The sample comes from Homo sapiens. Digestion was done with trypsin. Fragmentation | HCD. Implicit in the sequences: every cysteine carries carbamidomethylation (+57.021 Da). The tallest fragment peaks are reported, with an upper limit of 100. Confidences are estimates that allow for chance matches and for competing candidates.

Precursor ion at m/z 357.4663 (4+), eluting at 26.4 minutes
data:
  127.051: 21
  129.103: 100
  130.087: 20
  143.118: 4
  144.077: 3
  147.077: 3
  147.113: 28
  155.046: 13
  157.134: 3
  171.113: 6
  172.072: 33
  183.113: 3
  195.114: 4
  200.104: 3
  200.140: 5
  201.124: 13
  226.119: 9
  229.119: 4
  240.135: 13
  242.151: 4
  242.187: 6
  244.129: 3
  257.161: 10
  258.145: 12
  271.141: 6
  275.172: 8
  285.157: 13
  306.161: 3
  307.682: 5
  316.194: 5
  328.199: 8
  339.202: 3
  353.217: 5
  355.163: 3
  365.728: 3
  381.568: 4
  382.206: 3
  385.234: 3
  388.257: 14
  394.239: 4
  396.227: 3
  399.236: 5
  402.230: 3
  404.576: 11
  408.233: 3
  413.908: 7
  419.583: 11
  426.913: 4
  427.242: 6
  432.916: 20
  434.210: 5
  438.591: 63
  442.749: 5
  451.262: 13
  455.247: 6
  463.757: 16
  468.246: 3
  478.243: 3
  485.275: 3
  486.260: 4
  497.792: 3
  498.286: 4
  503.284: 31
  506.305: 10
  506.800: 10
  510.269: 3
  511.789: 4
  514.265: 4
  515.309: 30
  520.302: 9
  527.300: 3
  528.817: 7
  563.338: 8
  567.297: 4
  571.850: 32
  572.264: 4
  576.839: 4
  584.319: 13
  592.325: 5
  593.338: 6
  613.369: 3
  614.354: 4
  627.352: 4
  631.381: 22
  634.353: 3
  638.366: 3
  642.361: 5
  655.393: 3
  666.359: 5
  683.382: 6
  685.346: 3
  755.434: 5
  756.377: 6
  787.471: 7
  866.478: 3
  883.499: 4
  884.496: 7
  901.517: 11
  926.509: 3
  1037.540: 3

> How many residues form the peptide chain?
The peptide has 13 residues.

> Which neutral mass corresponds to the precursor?
It is 1425.836 Da, since (m/z − 1.00728) × 4 gives that value.

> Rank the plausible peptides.
LGNLKNGVKDIQK
Certainty: very high, 99%

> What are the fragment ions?
* 147.11 = y1
* 275.17 = y2
* 388.26 = y3
* 503.28 = y4
* 631.38 = y5
* 316.19 = y5++
* 365.73 = y6++
* 787.47 = y7
* 394.24 = y7++
* 901.52 = y8
* 451.26 = y8++
* 515.31 = y9++
* 571.85 = y10++
* 381.57 = y10+++
* 419.58 = y11+++
* 438.59 = y12+++
* 171.11 = b2
* 285.16 = b3
* 520.30 = b10++
* 576.84 = b11++
* 129.10 = y1-H2O
* 130.09 = y1-NH3
* 258.15 = y2-NH3
* 485.28 = y4-H2O
* 486.26 = y4-NH3
* 613.37 = y5-H2O
* 614.35 = y5-NH3
* 307.68 = y5-NH3++
* 385.23 = y7-H2O++
* 883.50 = y8-H2O
* 442.75 = y8-NH3++
* 506.31 = y9-H2O++
* 506.80 = y9-NH3++
* 563.34 = y10-NH3++
* 511.79 = b10-NH3++
* 143.12 = a2
* 257.16 = a3
* 144.08 = int. GN-CO
* 172.07 = int. GN
* 201.12 = int. DI-CO
* 229.12 = int. DI
* 242.15 = int. IQ
* 242.19 = int. LK
* 244.13 = int. KD
* 271.14 = int. NGV
* 399.24 = int. KNGV

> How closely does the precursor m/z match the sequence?
The m/z should be 357.4649 in theory, so the error is +4.0 ppm.

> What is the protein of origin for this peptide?
cGMP-dependent protein kinase 1 (PRKG1, Q13976), residues 603 to 615.

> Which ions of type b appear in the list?
b2, b3, b10 and b11.

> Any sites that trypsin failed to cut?
Missed after K5 and K9; count 2.